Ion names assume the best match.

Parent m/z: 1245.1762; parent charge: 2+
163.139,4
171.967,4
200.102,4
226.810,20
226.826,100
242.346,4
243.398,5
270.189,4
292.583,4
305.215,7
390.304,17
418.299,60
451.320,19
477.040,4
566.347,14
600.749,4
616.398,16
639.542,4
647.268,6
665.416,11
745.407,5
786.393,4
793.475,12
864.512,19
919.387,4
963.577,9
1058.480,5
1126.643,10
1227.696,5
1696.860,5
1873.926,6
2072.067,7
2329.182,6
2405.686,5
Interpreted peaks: AQ internal at 200.102; tag ion at 305.215; a1 at 390.304; b1 at 418.299; y1 at 451.320; y2 at 566.347; b3 at 616.398; PEEYQ internal at 647.268; y3 at 665.416; y4 at 793.475; y5 at 864.512; y6 at 963.577; y7 at 1126.643; y8 at 1227.696; y15 at 2072.067
Sequence: [TMTpro]-LPTPEEYQTYVAQVDK[TMTpro]
Confidence: firm, 99%
Other candidates: none
PTMs: a TMTpro tag on the N-terminus and a TMTpro tag on K16
Molecular formula: C101[13C]14H179N21[15N]4O35
Intensity explained: 52%
Cleavages seen: 10 of 15
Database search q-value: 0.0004
Residues whose order the peaks leave open: P2-T3, P4-Q8

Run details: Enzymatic digestion was performed using trypsin. Mass spectrometer: Orbitrap Fusion Lumos.